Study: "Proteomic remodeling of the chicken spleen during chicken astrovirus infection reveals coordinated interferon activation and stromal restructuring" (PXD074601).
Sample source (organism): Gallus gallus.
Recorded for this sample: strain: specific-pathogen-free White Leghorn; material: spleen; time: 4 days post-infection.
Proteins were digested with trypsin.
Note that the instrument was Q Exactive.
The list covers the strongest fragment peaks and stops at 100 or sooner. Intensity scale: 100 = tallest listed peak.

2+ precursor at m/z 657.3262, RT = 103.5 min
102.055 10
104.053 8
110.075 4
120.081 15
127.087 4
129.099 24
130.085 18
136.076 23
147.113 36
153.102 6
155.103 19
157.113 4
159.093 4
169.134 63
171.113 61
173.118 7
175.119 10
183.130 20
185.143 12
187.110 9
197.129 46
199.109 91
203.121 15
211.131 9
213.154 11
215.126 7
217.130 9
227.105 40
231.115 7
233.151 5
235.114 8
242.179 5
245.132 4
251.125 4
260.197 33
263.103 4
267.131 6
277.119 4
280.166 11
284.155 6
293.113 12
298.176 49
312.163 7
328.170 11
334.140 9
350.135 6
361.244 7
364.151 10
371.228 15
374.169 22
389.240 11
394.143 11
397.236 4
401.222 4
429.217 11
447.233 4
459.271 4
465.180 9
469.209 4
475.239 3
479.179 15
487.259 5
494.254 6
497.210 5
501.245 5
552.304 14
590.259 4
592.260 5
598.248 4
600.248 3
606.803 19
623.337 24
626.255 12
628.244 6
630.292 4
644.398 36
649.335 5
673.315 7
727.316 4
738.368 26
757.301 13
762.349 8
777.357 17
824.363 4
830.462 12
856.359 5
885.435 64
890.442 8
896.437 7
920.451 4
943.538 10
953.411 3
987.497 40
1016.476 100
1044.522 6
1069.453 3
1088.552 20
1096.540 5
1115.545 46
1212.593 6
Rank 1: TPVMFDAYEIK, 99%
Molecular formula: C61H92N12O18S; Calculated mass: 1312.6373 Da; Precursor error: +0.4 ppm; Backbone bonds with an ion: 10 of 10; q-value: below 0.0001; Observed mass: 1312.638 Da
Explained peaks: {"y8": 1016.476, "b2": 199.109, "y7": 885.435, "int(PV-CO)": 169.134, "a2": 171.113, "b3": 298.176, "int(PV)": 197.129, "y9": 1115.545, "y1": 147.113, "y2": 260.197, "y6": 738.368, "y5": 623.337, "imm Y": 136.076, "y10++": 606.803, "y1-NH3": 130.085, "int(DAYE)": 479.179, "imm F": 120.081, "int(VM-CO)": 203.121, "y3-H2O": 371.228, "y4": 552.304, "int(YE)": 293.113, "b3-H2O": 280.166, "y3": 389.240, "int(MFD)": 394.143, "b4": 429.217, "int(PVM)": 328.170, "int(AYE)": 364.151, "imm E": 102.055, "int(FDA)": 334.140, "int(MFDA)": 465.180, "imm M": 104.053, "b7": 762.349, "int(VM)": 231.115, "int(DAY)": 350.135, "y10": 1212.593, "int(FD)": 263.103, "a4": 401.222, "int(PVMF)": 475.239}